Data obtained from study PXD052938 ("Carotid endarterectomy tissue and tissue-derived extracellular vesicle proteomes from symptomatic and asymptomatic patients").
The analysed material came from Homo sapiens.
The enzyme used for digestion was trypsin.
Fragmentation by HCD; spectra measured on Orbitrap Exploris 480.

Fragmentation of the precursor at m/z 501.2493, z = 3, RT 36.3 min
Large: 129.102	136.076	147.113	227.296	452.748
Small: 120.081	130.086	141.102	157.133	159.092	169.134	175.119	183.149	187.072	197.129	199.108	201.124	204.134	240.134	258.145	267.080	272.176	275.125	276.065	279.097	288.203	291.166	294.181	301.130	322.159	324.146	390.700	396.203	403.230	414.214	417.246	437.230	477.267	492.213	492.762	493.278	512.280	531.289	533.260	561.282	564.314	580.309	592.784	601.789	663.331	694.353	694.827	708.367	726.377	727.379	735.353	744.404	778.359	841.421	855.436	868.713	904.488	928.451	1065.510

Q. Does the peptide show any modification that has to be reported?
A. Modifications to report: none.

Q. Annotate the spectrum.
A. y(1) +R 175.119; y(2) +L 288.203; y(3) +E 417.246; y(4) +N 531.289; y(5) +Y 694.353; y(6) +F 841.421; y(7) +S 928.451; y(8) +H 1065.510; y(8)^2 533.260; y(9)^2 +H 601.789; y(10)^2 +W 694.827; b(3) +IWH 437.230; y(9)-H2O^2 592.784; b(5)-H2O^2 322.159; a(2) 272.176; immonium F 120.081; immonium Y 136.076; immonium W 159.092

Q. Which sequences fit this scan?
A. IWHHSFYNELR (very high)

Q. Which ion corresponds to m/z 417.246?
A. The m/z 417.246 peak is y(3), meaning the last 3 residues (ELR), charge 1+.

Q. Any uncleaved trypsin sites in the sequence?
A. Zero.